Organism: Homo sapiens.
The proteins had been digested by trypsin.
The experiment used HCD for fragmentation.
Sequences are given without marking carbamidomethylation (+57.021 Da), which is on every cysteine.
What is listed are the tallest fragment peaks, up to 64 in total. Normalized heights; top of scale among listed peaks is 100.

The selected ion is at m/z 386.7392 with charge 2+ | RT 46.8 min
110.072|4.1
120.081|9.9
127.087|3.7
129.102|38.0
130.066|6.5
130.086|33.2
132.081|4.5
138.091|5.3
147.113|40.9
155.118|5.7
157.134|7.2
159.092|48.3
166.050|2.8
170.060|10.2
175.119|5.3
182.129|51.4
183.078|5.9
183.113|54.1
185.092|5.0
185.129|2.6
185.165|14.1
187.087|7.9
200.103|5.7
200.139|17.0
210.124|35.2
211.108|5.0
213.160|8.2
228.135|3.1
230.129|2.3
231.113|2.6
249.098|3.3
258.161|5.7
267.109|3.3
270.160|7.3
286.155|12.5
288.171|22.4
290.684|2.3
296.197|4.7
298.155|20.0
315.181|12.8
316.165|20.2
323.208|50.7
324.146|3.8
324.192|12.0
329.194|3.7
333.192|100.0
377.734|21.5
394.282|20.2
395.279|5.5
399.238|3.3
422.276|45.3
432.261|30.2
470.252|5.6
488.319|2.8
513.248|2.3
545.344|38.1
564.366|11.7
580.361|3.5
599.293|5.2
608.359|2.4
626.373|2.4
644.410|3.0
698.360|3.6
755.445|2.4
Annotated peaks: 147.113 = y1 | 333.192 = y2 | 432.261 = y3 | 545.344 = y4 | 644.410 = y5 | 228.135 = b2 | 129.102 = y1-H2O | 130.086 = y1-NH3 | 315.181 = y2-H2O | 316.165 = y2-NH3 | 210.124 = b2-H2O | 211.108 = b2-NH3 | 323.208 = b3-H2O | 324.192 = b3-NH3 | 422.276 = b4-H2O | 608.359 = b5-H2O | 200.139 = a2 | 377.734 = precursor-H2O 2+ | 185.165 = int. VL-CO | 213.160 = int. VL | 258.161 = int. VW-CO | 286.155 = int. VW | 399.238 = int. LVW | 159.092 = imm W
Ranking: {"QVLVWK": "99%"}
Molecular formula: C38H61N9O8; Precursor mass error: -0.6 ppm; Cleavages seen: 5 of 5; Protein's organism: Homo sapiens; Measured neutral mass: 771.464 Da; Order taken from the database: none